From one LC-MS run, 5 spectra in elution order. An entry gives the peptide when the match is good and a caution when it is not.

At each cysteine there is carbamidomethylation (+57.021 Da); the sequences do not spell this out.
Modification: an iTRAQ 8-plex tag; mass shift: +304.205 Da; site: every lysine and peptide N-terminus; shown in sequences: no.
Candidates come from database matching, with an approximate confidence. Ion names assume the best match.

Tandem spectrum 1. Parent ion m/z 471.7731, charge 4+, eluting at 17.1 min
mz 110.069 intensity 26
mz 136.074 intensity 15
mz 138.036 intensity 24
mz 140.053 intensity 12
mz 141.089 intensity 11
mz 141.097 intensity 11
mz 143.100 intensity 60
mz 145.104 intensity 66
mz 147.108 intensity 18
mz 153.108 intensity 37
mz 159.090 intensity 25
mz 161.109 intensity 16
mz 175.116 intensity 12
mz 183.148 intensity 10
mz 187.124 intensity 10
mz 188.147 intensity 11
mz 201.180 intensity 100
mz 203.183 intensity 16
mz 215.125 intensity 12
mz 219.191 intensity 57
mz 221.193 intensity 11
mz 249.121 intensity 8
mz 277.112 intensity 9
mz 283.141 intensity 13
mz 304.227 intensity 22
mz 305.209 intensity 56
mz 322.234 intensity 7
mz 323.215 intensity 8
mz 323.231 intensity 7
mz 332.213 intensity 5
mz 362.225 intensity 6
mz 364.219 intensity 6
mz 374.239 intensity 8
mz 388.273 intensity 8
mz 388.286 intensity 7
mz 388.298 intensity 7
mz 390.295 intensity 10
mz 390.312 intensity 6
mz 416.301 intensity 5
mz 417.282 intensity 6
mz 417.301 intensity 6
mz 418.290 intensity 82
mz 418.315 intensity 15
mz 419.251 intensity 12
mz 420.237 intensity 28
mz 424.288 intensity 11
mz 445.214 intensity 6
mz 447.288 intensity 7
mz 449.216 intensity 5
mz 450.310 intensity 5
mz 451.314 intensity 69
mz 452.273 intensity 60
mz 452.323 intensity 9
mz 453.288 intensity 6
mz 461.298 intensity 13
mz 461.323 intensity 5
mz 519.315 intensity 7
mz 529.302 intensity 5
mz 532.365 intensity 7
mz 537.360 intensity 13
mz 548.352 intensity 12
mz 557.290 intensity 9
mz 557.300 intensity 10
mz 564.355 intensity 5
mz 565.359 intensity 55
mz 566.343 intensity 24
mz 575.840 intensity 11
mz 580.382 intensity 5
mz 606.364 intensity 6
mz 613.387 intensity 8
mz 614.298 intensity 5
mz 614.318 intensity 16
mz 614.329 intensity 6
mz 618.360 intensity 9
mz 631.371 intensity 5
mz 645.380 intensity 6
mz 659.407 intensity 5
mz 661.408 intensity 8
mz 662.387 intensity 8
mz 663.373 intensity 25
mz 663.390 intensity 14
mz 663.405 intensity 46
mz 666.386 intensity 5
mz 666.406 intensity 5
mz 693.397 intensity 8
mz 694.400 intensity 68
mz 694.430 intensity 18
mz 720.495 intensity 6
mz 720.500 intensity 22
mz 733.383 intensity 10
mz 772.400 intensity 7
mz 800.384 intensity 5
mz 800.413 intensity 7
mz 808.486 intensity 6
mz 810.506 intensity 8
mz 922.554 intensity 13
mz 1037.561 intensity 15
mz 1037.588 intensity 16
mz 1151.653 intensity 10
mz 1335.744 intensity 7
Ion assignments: 451.314 (y1 +K), 720.500 (y3 +LR), 922.554 (y5 +SD), 1037.588 (y6 +N(+0.98)), 575.840 (y7^2+ +L), 1335.744 (y9 +GQ), 452.273 (b1 +F), 606.364 (b3 +PG), 424.288 (a1), 305.209 (tag ion)
Peptide: FPGQLN(+0.98)SDLRK (0.85); alternatively other (0.15)

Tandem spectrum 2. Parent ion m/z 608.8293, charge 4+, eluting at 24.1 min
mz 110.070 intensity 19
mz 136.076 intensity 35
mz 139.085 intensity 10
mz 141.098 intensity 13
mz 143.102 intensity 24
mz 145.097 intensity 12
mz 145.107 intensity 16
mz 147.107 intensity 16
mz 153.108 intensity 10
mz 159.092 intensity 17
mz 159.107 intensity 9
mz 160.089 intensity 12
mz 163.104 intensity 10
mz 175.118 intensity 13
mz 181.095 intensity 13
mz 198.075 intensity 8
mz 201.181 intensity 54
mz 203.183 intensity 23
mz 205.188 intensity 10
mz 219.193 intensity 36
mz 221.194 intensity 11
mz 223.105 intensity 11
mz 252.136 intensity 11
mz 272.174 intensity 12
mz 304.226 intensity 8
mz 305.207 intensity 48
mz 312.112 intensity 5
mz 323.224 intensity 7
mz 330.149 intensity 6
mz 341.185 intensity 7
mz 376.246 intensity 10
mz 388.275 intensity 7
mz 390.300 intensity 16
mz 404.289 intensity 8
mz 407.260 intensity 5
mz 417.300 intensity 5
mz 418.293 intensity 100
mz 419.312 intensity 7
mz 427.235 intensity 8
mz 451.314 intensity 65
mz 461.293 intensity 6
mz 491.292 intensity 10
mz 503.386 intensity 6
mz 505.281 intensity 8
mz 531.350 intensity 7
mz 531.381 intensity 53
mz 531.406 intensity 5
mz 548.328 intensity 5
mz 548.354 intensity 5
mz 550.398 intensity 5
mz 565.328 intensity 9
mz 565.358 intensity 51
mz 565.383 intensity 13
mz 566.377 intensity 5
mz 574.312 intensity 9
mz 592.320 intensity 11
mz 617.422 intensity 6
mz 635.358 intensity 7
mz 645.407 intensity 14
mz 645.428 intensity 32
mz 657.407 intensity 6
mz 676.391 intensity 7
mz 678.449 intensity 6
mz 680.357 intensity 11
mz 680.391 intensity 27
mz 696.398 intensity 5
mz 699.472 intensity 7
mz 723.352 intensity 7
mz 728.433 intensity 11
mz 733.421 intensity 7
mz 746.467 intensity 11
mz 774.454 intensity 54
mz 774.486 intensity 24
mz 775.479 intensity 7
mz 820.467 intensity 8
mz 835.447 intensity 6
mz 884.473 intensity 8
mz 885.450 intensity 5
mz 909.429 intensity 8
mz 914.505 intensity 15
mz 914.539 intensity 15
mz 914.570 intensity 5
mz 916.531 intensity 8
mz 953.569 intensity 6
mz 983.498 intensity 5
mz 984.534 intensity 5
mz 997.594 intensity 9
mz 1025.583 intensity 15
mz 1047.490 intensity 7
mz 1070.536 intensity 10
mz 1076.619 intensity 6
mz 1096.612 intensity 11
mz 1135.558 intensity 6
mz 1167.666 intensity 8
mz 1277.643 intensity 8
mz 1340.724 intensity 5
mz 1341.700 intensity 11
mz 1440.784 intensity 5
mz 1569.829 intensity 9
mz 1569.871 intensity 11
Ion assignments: 451.314 (y1 +K), 565.358 (y2 +N), 680.391 (y3 +N(+0.98)), 1047.490 (y6 +YGM(+15.99)), 418.293 (b1 +I), 531.381 (b2 +I), 645.428 (b3 +N), 774.454 (b4 +E), 548.328 (y2-NH3), 983.498 (y6-CH4SO), 1070.536 (y7-CH4SO), 885.450 (y14-H2O^2+), 1025.583 (b7-H2O), 1096.612 (b8-H2O), 1167.666 (b9-H2O), 390.300 (a1), 503.386 (a2), 617.422 (a3), 746.467 (a4), 136.076 (immonium Y)
Peptide: IINEPTAAALSYGM(+15.99)N(+0.98)NK (0.98)

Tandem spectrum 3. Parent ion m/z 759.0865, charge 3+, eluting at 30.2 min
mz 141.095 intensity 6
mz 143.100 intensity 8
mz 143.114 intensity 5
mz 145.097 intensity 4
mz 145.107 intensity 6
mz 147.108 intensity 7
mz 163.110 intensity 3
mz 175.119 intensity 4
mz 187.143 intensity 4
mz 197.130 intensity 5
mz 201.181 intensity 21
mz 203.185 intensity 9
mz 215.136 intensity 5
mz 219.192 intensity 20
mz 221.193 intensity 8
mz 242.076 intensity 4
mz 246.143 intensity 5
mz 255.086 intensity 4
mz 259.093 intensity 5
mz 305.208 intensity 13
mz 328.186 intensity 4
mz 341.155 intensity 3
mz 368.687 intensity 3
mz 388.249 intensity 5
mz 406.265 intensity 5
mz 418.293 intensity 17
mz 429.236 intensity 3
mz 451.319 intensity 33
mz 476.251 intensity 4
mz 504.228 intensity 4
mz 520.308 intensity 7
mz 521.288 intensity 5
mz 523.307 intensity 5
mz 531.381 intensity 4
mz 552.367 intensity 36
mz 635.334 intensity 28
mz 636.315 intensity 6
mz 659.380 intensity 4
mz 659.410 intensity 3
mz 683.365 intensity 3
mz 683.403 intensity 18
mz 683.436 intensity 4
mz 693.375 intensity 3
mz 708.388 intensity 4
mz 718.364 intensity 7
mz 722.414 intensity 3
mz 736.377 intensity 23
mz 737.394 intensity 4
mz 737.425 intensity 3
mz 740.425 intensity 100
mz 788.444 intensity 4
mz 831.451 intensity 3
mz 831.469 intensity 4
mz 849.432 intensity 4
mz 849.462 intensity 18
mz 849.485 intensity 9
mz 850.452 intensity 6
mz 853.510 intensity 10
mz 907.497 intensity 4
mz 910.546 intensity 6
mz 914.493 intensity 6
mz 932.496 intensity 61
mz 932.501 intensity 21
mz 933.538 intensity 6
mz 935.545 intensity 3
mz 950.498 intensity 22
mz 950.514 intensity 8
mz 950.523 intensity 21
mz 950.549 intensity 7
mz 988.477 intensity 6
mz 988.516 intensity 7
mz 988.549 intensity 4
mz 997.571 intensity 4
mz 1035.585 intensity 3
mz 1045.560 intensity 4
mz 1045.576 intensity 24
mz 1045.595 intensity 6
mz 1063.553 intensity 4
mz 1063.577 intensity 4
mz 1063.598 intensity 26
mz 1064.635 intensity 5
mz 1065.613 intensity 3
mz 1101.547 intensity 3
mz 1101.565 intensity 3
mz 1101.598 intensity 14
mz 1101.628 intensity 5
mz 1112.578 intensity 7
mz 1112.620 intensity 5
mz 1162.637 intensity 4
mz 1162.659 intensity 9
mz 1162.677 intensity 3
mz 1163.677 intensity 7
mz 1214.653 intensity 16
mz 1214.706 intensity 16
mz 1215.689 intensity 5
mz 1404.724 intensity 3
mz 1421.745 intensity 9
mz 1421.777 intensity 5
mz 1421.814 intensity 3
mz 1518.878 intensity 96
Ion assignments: 451.319 (y1 +K), 552.367 (y2 +T), 683.403 (y3 +M), 740.425 (y4 +G), 853.510 (y5 +I), 910.546 (y6 +G), 997.571 (y7 +S), 1112.578 (y8 +D), 406.265 (b1 +T), 521.288 (b2 +N(+0.98)), 635.334 (b3 +N), 736.377 (b4 +T), 849.462 (b5 +L), 950.514 (b6 +T), 1063.598 (b7 +I), 1162.659 (b8 +V), 1421.745 (b11 +DSG), 722.414 (y4-H2O), 718.364 (b4-H2O), 831.451 (b5-H2O), 932.501 (b6-H2O), 1045.576 (b7-H2O), 1404.724 (b11-NH3), 708.388 (a4), 328.186 (internal IVD), 429.236 (internal TIVD)
Peptide: TN(+0.98)NTLTIVDSGIGMTK with an M+1 precursor (0.60); alternatively TNN(+0.98)TLTIVDSGIGMTK with an M+1 precursor (0.25)

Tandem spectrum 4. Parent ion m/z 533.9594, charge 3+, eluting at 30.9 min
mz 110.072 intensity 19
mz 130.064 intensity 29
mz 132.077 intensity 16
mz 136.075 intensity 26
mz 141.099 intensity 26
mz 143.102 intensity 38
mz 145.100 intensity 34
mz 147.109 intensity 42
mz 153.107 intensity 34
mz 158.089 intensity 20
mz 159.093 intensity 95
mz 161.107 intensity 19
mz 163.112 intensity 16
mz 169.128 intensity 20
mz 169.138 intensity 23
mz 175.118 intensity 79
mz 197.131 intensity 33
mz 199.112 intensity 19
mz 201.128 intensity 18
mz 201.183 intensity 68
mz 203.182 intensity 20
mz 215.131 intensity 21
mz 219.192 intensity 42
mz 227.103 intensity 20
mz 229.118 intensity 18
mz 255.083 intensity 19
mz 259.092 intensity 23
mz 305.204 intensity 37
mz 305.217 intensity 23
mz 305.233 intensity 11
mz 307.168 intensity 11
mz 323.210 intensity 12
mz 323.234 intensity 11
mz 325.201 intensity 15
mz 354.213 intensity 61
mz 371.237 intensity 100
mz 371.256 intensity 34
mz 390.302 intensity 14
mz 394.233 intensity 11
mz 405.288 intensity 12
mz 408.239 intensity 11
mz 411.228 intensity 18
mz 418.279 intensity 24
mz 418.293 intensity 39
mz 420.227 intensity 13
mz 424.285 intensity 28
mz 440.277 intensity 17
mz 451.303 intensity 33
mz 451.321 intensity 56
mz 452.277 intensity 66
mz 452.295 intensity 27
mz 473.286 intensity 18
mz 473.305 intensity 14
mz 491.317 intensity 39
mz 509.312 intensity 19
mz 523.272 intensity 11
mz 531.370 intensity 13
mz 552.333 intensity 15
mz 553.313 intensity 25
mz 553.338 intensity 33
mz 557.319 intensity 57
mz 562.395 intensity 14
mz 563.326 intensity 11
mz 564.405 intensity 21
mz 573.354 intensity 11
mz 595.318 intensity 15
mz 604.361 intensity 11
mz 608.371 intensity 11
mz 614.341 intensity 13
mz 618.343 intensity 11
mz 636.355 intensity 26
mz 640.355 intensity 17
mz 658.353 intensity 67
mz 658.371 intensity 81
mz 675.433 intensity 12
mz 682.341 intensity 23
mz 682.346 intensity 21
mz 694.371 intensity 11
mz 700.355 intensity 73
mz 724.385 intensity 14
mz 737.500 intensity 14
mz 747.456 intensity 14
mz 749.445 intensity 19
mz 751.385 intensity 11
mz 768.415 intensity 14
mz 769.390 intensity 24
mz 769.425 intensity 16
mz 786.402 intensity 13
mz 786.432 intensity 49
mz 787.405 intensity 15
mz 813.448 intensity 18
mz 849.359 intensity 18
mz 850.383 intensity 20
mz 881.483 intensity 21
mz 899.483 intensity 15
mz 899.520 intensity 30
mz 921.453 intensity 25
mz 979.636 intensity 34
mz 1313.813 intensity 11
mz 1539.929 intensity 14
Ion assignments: 175.118 (y1 +R), 371.237 (y3 +PV), 557.319 (y4 +W), 658.371 (y5 +T), 786.432 (y6 +Q), 899.520 (y7 +L), 452.277 (b1 +F), 553.338 (b2 +T), 700.355 (b3 +M(+15.99)), 813.448 (b4 +L), 354.213 (y3-NH3), 640.355 (y5-H2O), 768.415 (y6-H2O), 769.390 (y6-NH3), 881.483 (y7-H2O), 682.346 (b3-H2O), 749.445 (b4-CH4SO), 424.285 (a1), 159.093 (immonium W)
Peptide: FTM(+15.99)LQTWPVR with an M+1 precursor (0.99)

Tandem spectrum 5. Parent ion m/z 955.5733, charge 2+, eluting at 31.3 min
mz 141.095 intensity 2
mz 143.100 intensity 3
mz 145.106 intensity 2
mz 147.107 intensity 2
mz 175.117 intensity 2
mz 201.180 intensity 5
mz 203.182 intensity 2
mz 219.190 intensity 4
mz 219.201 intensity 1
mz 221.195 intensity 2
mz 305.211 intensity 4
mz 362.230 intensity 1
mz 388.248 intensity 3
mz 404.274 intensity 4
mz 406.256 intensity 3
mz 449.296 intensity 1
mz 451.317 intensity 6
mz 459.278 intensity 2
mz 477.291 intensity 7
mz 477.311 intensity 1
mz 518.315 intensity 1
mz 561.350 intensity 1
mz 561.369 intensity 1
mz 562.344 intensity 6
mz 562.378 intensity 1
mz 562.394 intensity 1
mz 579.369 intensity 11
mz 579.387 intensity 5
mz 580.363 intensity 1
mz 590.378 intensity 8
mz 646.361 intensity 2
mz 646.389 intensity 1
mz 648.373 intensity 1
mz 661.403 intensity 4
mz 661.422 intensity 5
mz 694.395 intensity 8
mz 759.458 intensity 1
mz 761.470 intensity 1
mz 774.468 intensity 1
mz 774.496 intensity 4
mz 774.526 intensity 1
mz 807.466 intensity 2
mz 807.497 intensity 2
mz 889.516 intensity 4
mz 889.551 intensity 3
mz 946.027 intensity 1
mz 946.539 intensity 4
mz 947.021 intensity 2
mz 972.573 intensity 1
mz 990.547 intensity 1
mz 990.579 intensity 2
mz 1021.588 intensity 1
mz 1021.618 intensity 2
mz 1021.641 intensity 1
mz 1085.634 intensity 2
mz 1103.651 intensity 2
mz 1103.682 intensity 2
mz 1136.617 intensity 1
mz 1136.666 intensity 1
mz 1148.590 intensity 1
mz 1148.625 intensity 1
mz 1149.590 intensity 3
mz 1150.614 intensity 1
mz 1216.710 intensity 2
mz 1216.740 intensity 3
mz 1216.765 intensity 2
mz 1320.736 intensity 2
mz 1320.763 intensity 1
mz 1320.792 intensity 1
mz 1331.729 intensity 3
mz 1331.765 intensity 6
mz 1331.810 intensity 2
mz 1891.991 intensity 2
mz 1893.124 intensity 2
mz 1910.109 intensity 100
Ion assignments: 451.317 (y1 +K), 579.369 (y2 +Q), 694.395 (y3 +N(+0.98)), 807.497 (y4 +L), 1021.618 (y6 +TI), 1136.666 (y7 +D), 1320.763 (y9 +AI), 406.256 (b1 +T), 477.291 (b2 +A), 590.378 (b3 +I), 661.422 (b4 +A), 774.496 (b5 +I), 889.516 (b6 +D), 990.579 (b7 +T), 1103.651 (b8 +I), 1216.740 (b9 +L), 1331.765 (b10 +N(+0.98)), 562.344 (y2-NH3), 459.278 (b2-H2O), 972.573 (b7-H2O), 1085.634 (b8-H2O), 449.296 (a2), 562.394 (a3), 305.211 (tag ion)
Peptide: TAIAIDTILN(+0.98)QK (0.99)

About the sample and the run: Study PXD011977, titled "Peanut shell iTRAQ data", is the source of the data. The sample was sourced from Arachis hypogaea. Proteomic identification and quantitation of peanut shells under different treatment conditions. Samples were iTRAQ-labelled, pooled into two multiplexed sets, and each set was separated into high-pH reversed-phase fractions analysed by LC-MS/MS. Conditions of this sample: run type: fraction series; material: shell; extract: high-pH reversed-phase peptide fraction; itraq channels: mixed treatment conditions. The peptides result from digestion with trypsin. The spectra were recorded on TripleTOF 5600.